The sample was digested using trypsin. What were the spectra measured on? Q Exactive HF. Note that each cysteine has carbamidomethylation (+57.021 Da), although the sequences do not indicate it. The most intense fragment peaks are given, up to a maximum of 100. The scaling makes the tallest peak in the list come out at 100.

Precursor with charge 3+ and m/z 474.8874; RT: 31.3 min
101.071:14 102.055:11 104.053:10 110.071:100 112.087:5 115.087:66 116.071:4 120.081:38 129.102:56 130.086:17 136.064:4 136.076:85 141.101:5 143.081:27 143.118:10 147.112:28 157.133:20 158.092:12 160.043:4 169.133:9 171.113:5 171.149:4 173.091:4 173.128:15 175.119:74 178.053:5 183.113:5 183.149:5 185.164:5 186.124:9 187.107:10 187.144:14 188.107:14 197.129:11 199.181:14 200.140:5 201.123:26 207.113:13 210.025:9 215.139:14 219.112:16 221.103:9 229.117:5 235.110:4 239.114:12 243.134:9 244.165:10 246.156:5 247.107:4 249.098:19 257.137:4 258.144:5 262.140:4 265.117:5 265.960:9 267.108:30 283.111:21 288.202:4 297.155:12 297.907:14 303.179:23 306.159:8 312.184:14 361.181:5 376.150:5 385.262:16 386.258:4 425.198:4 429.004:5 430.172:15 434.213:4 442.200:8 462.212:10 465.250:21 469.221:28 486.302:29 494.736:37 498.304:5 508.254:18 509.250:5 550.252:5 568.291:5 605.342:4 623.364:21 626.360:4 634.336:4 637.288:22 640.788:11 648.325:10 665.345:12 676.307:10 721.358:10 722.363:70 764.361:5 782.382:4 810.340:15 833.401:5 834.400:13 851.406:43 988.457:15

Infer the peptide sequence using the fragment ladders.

The neutral mass calculated from the precursor m/z 474.8874 and charge 3+ is 1421.640 Da.

y ions, from the C-terminus, starting at water plus a proton (19.018):
y1 175.119: +156.101 = R
y2 306.159: +131.040 = M
y3 469.221: +163.062 = Y
y4 568.291: +99.070 = V
y5 665.345: +97.054 = P
y6 722.363: +57.018 = G
y7 851.406: +129.043 = E
y8 988.457: +137.051 = H
Delta mass, final y ion to intact peptide (MH+): 434.19 = a gap that this step does not resolve

Together the steps give {434.19}HEGPVYMR, with each open stretch written as its mass.

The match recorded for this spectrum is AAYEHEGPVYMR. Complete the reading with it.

- AAYE: calculated 434.180, observed 434.19
The peptide's calculated mass is 1421.640 Da.

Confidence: very high, 99%
Annotated peaks: immonium E 102.055, immonium M 104.053, immonium H 110.071, immonium R-NH3 112.087, a2+ 115.087, immonium Y 136.076, b2+ 143.081, y1-NH3+ 158.092, int PV-CO 169.133, y1+ 175.119, int PV 197.129, int EH-CO 239.114, int EH-H2O 249.098, int EH 267.108, y2+ 306.159, int YEH 430.172, y3+ 469.221, y8++ 494.736, y4+ 568.291, y10++ 640.788, y5+ 665.345, y11++ 676.307, y6+ 722.363, y7-H2O+ 833.401, y7+ 851.406, y8+ 988.457